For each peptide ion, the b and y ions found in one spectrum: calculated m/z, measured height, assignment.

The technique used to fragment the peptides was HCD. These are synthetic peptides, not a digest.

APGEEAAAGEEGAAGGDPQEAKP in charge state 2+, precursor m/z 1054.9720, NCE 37
116.071	4	y1
169.097	12	b2
226.119	76	b3
244.166	18	y2
315.203	5	y3
355.161	100	b4
444.245	3	y4
484.204	49	b5
555.241	31	b6
572.304	13	y5
626.278	37	b7
669.357	48	y6
697.315	13	b8
754.337	5	b9
883.379	6	b10
898.427	5	y9
969.464	4	y10
1012.422	5	b11
1069.443	6	b12
1097.522	4	y12
1140.480	6	b13
1211.517	4	b14
1226.565	5	y13
1412.629	5	y15
1440.587	8	b17
1483.666	2	y16

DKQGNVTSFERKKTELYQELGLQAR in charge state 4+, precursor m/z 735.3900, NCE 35
175.119	27	y1
215.108	1	b4++
244.129	34	b2
246.156	10	y2
329.206	3	y6++
372.188	24	b3
374.215	17	y3
429.209	2	b4
487.299	14	y4
543.252	2	b5
544.320	100	y5
621.330	3	b16+++
642.321	3	b6
657.404	57	y6
675.685	3	b17+++
718.371	5	b18+++
759.905	2	b13++
761.385	3	b19+++
786.447	48	y7
799.436	4	y20+++
810.429	3	b14++
837.450	2	y21+++
856.457	5	y22+++
874.950	3	b15++
898.468	6	b23+++
899.144	2	y23+++
914.505	26	y8
931.492	3	b16++
1013.024	4	b17++
1077.569	9	y9
1098.592	2	y18++
1149.116	5	y19++
1190.653	2	y10

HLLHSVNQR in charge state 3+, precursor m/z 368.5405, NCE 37
175.119	61	y1
251.150	100	b2
294.666	7	b5++
303.178	17	y2
364.234	34	b3
370.694	6	y6++
417.220	47	y3
501.293	2	b4
516.289	21	y4
588.325	1	b5
603.321	38	y5
740.380	6	y6

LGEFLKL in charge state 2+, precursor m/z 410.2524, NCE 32
132.102	11	y1
171.113	35	b2
260.197	100	y2
300.155	16	b3
373.281	22	y3
447.224	26	b4
520.349	18	y4
649.392	10	y5
688.403	9	b6
706.413	66	y6

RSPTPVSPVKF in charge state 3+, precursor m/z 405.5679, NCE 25
166.086	5	y1
197.128	6	y3++
221.624	3	b4++
244.140	7	b2
245.655	15	y4++
270.150	12	b5++
289.171	10	y5++
294.181	24	y2
319.685	2	b6++
341.193	2	b3
363.201	6	b7++
387.231	17	y7++
393.250	5	y3
442.241	100	b4
490.302	31	y4
577.334	56	y5
638.362	16	b6
676.403	8	y6
725.394	3	b7
773.456	11	y7

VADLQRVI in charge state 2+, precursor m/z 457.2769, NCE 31
132.102	3	y1
171.113	29	b2
231.170	2	y2
286.140	18	b3
314.711	1	y5++
342.195	3	b6++
387.271	9	y3
515.330	32	y4
628.414	43	y5
683.383	8	b6
743.441	100	y6
782.452	1	b7
814.478	71	y7

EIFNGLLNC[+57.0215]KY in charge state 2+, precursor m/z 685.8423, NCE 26
182.081	19	y1
243.134	76	b2
310.176	30	y2
390.202	13	b3
434.223	1	y7++
470.207	42	y3
491.245	8	y8++
504.245	7	b4
561.267	12	b5
564.779	53	y9++
584.250	99	y4
595.305	3	b10++
621.321	4	y10++
674.351	13	b6
697.334	96	y5
787.435	7	b7
810.418	26	y6
867.439	83	y7
901.478	3	b8
981.482	74	y8
1061.508	4	b9
1128.551	100	y9
1189.603	1	b10

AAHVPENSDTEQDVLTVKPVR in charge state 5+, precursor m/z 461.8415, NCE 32
143.081	3	b2
175.119	31	y1
186.124	3	y3++
250.171	5	y4++
274.187	4	y2
280.140	88	b3
299.705	3	y5++
303.156	7	b6++
350.229	25	y6++
360.177	9	b7++
371.240	100	y3
379.209	89	b4
403.693	4	b8++
406.771	32	y7++
456.305	13	y8++
476.262	8	b5
499.335	66	y4
511.731	13	b10++
513.819	26	y9++
576.252	6	b11++
577.848	11	y10++
598.404	31	y5
605.304	22	b6
699.451	42	y6
719.347	8	b7
806.379	8	b8
812.535	21	y7
921.406	10	b9
1022.454	3	b10

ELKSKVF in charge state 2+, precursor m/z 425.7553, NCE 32
166.086	100	y1
243.134	4	b2
265.155	12	y2
304.692	9	y5++
343.216	9	b6++
361.234	12	y6++
371.229	4	b3
393.250	8	y3
458.261	7	b4
480.282	23	y4
586.356	8	b5
608.377	38	y5
685.424	14	b6

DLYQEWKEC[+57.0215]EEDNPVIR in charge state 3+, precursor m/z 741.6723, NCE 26
175.119	17	y1
229.118	52	b2
242.666	12	y4++
288.203	11	y2
392.182	26	b3
484.324	53	y4
520.240	6	b4
598.367	30	y5
649.283	16	b5
694.827	35	y11++
713.394	58	y6
787.867	85	y12++
835.362	10	b6
842.437	30	y7
852.388	100	y13++
916.418	86	y14++
963.457	5	b7
971.479	21	y8
997.949	88	y15++
1092.500	6	b8
1131.510	11	y9
1260.552	6	y10

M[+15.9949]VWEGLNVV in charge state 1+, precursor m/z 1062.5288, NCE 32
247.111	77	b2
433.190	100	b3
562.233	54	b4
619.254	43	b5
732.339	22	b6
816.425	7	y7
846.381	20	b7
945.450	23	b8